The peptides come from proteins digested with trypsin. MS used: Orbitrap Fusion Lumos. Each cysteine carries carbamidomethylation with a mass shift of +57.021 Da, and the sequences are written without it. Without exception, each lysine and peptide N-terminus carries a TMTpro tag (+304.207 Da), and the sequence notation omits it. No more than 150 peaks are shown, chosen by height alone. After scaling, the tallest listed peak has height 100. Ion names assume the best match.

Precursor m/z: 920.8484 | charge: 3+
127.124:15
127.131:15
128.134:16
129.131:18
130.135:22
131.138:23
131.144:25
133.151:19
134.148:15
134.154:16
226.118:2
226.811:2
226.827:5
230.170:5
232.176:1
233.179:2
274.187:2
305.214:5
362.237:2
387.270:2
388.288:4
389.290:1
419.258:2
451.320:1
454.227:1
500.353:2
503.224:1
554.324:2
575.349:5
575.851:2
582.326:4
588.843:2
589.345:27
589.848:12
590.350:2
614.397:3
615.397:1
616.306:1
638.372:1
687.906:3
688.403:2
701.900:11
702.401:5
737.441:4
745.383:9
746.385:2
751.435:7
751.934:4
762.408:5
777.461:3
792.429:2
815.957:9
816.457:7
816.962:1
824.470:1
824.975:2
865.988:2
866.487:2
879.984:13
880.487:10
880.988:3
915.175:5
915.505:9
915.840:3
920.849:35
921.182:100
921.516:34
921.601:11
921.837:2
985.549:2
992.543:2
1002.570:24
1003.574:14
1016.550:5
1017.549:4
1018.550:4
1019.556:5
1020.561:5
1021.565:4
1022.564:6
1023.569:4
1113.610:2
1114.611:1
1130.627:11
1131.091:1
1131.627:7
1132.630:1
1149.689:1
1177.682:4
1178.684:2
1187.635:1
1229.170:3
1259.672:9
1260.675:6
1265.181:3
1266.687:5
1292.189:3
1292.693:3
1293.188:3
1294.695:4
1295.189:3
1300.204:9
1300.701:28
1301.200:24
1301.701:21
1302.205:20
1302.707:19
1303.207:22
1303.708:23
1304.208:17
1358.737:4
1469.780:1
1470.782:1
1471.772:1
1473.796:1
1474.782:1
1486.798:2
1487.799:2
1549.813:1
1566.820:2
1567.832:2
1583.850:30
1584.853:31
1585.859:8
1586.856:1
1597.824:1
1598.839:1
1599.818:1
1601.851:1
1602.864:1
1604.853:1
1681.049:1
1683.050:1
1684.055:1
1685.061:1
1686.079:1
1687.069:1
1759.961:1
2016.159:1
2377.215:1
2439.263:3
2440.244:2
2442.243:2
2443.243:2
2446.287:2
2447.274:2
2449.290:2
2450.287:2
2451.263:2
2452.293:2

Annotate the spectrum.
y2 +VR at 274.19, y3 +L at 387.27, y4 +L at 500.35, y5 +N at 614.40, y6 +Y at 777.46, y8 +PQ at 1002.57, y9 +Q at 1130.63, y10 +E at 1259.67, y11 +V at 1358.74, y12 +Q at 1486.80, y13 +P at 1583.85, y13++ at 792.43, y14 +K at 2016.16, b1 +G at 362.24, b2 +G at 419.26, b4 +YY at 745.38, b5 +K at 1177.68, b5++ at 589.35, b7++ +PQ at 701.90, b8++ +V at 751.44, b9++ +E at 815.96, b10++ +Q at 879.98, b12++ +PQ at 992.54, b14++ +YN at 1131.09, b15++ +L at 1187.64, y8-NH3 at 985.55, y9-NH3 at 1113.61, y12-NH3 at 1469.78, y13-NH3 at 1566.82, a3 at 554.32, a5 at 1149.69, precursor-NH3+++ at 915.18, precursor+++ at 920.85, internal-PQ at 226.12, internal-PQVE at 454.23, internal-PQYN at 503.22, internal-PQYNL at 616.31, internal-GYYK at 816.46, cleaved tag at 305.21, reporter at 127.12, reporter at 127.13, reporter at 128.13, reporter at 129.13, reporter at 130.14, reporter at 131.14, reporter at 131.14, reporter at 133.15, reporter at 134.15, reporter at 134.15, b5++ M+1 at 589.85, b5++ M+2 at 590.35, y5 M+1 at 615.40, b7++ M+1 at 702.40, b4 M+1 at 746.39, b8++ M+1 at 751.93, b10++ M+1 at 880.49, b10++ M+2 at 880.99, precursor-NH3+++ M+1 at 915.51, precursor-NH3+++ M+2 at 915.84, precursor+++ M+1 at 921.18, precursor+++ M+2 at 921.52, y8 M+1 at 1003.57, y9-NH3 M+1 at 1114.61, y9 M+1 at 1131.63, y9 M+2 at 1132.63, b5 M+1 at 1178.68, y10 M+1 at 1260.68, y12-NH3 M+1 at 1470.78, y12 M+1 at 1487.80, y13-NH3 M+1 at 1567.83, y13 M+1 at 1584.85, y13 M+2 at 1585.86, y13 M+3 at 1586.86

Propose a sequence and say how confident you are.
#1 GGYYKPQVEQPQYNLLVR [0.99]

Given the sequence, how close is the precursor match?
Calculated m/z 920.8491 implies an error of -0.8 ppm.